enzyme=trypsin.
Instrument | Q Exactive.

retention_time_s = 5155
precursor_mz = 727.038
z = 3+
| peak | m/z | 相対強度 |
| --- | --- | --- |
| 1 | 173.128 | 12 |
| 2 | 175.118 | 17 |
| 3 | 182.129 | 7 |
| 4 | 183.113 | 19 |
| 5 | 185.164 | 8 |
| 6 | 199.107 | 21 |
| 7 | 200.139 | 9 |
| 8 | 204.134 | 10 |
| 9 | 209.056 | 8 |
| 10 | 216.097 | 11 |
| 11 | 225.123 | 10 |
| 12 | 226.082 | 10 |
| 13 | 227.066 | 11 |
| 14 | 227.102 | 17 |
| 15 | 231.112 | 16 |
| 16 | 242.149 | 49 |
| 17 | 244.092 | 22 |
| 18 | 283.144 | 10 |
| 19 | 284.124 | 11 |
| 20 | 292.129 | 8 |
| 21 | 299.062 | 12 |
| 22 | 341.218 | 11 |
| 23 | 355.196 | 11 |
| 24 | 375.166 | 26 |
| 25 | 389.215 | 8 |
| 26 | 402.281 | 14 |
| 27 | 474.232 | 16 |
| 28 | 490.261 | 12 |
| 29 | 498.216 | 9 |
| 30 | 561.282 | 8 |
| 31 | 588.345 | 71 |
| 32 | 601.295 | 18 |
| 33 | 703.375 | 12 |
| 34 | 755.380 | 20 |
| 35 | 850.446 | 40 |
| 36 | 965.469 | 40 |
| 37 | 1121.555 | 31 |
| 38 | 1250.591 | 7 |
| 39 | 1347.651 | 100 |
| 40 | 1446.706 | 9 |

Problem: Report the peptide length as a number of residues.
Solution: 20 residues in total.

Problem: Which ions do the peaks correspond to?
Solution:
y12: 1347.651
y5: 588.345
int(IQ): 242.149
y7: 850.446
y8: 965.469
y10: 1121.555
b4-H2O: 375.166
int(PE-CO): 199.107
y1: 175.118
int(PE): 227.102
b5-H2O: 474.232
y3: 402.281
y6: 703.375
int(PEG): 284.124
int(VIQ): 341.218
int(PEGVD): 498.216
y13: 1446.706
b3: 292.129
y10++: 561.282
y11: 1250.591

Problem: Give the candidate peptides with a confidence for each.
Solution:
1. SGFTVIQVPEGVDFDGEKVR (confident)

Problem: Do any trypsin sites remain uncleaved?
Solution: The number of missed sites is 1: after K18.